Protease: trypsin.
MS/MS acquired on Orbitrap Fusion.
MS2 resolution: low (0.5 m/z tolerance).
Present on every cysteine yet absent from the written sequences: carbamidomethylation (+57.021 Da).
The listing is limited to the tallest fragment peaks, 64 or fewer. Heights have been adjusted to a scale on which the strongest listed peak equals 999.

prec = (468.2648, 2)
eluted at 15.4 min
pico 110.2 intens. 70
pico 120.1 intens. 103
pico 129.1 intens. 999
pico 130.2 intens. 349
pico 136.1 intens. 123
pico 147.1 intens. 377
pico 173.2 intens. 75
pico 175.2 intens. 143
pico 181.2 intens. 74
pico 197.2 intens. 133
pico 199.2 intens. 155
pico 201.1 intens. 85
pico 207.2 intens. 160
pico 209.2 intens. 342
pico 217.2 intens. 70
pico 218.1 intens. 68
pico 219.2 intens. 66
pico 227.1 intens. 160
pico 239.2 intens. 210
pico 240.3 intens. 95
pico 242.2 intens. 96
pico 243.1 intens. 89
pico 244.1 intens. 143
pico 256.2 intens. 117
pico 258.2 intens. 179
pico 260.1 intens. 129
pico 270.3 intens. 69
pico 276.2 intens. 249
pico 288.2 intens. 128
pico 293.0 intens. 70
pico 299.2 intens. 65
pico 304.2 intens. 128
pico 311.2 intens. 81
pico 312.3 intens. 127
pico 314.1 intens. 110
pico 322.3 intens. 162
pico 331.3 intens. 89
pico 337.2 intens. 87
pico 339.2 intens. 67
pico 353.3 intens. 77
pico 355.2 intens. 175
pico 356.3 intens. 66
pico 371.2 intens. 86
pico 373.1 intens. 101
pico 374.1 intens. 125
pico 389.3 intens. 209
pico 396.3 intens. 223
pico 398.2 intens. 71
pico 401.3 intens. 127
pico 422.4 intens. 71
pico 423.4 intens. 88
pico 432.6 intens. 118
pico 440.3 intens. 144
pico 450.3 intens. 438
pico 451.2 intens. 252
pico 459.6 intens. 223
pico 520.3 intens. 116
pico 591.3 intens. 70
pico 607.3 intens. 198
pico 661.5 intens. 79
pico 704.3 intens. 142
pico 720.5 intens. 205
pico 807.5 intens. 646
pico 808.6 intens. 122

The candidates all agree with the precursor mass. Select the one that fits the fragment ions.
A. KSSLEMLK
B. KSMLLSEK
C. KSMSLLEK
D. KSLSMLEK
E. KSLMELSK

D, that is, KSLSMLEK. A count of matched b and y ions gives 5 for A, 4 for B, 6 for C, 8 for D and 5 for E.

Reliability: 99%
Labelled peaks: y1-18 = 129.1, y1 = 147.1, b2-17 = 199.2, y2-18 = 258.2, y2 = 276.2, y5^2 = 304.2, b3-17 = 312.3, y3 = 389.3, b4-18 = 398.2, y4 = 520.3, y5 = 607.3, y6 = 720.5, y7 = 807.5, y7+i = 808.6